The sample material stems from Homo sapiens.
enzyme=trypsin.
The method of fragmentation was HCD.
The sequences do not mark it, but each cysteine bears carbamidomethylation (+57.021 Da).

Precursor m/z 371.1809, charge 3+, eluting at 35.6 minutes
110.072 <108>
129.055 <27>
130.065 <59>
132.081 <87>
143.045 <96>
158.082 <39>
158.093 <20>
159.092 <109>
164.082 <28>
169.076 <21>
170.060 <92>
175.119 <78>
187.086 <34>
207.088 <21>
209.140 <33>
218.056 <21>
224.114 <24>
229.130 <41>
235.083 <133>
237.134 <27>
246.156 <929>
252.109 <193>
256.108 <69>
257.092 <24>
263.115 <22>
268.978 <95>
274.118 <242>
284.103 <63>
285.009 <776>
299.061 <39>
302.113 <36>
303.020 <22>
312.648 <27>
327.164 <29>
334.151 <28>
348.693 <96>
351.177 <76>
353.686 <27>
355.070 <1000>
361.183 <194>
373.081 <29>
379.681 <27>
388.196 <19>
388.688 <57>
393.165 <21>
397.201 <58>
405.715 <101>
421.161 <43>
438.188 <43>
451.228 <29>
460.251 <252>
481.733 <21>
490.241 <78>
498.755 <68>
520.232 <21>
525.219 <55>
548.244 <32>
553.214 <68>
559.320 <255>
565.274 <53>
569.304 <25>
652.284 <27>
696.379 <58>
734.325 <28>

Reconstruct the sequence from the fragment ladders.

Taking the precursor at m/z 371.1809 with its charge of 3+, we get a neutral mass of 1110.521 Da.

Here is the y series, read from the C-terminus and starting from water plus a proton (19.018):
y1 175.119: +156.101 = R
y2 246.156: +71.037 = A
y3 361.183: +115.027 = D
y4 460.251: +99.068 = V
y5 559.320: +99.069 = V
y6 696.379: +137.059 = H
MH+ exceeds the last y ion by 415.15, corresponding to a stretch of undetermined residues

The b series is read from the N-terminus and starts from a proton (1.007):
b2 302.113: +301.106 = perhaps D + W (order unknown)
b4 553.214: +251.101 = perhaps H + N (order unknown)
b5 652.284: +99.070 = V

The complement of y 696.379 lies 114.04 from b 302.113: N

Putting the steps together: [gap 301.106]NHVVDAR. This is not a full sequence.

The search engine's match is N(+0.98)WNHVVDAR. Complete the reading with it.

301.106: N(+0.98)W, 301.106 by calculation
The peptide's calculated mass is 1110.521 Da.

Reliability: very high, 99%
Marked peaks:
246.156  y2
559.320  y5
460.251  y4
274.118  a2
361.183  y3
252.109  int(NH)
159.092  immonium W
110.072  immonium H
405.715  y7++
348.693  y6++
490.241  y8-NH3++
175.119  y1
351.177  int(NHV)
553.214  b4
498.755  y8++
284.103  b2-H2O
696.379  y6
397.201  y7-NH3++
525.219  a4
438.188  int(WNH)
229.130  y2-NH3
302.113  b2
209.140  int(HV-CO)
451.228  int(HVVD)
734.325  b6-NH3
237.134  int(HV)
652.284  b5
224.114  int(NH-CO)
158.093  y1-NH3